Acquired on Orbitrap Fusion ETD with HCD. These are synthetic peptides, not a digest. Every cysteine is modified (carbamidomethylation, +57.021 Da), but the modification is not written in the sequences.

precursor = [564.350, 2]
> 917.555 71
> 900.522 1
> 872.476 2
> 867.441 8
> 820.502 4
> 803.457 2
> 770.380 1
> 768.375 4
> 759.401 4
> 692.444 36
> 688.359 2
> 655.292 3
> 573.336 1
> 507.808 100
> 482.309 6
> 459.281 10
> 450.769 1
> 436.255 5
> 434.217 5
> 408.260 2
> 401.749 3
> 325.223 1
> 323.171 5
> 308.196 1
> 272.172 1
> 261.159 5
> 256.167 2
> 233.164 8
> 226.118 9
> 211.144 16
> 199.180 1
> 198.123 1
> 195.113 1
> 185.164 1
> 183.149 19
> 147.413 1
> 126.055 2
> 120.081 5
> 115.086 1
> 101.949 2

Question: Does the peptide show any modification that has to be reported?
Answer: Nope.

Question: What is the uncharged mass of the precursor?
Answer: Take the m/z, subtract 1.00728, multiply what remains by 2, and you get 1126.685 Da.

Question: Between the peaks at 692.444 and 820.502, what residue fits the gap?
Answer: The residue mass of glutamine (Q) is 128.059, which matches the gap of 128.058.

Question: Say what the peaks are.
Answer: {"183.149": "a2", "195.113": "internal PP", "198.123": "internal PQ-CO", "211.144": "b2", "226.118": "internal PQ", "308.196": "b3", "323.171": "internal PPQ", "401.749": "b7²⁺", "408.260": "a4", "436.255": "b4", "450.769": "y8-NH3²⁺", "459.281": "y8²⁺", "482.309": "y4", "507.808": "y9²⁺", "692.444": "y6", "820.502": "y7", "900.522": "y8-NH3", "917.555": "y8"}

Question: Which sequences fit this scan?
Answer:
* LPPQPIRPLP	99%

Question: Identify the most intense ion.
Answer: Peak at m/z 507.808, assigned y9²⁺: the last 9 residues (PPQPIRPLP), charge 2+.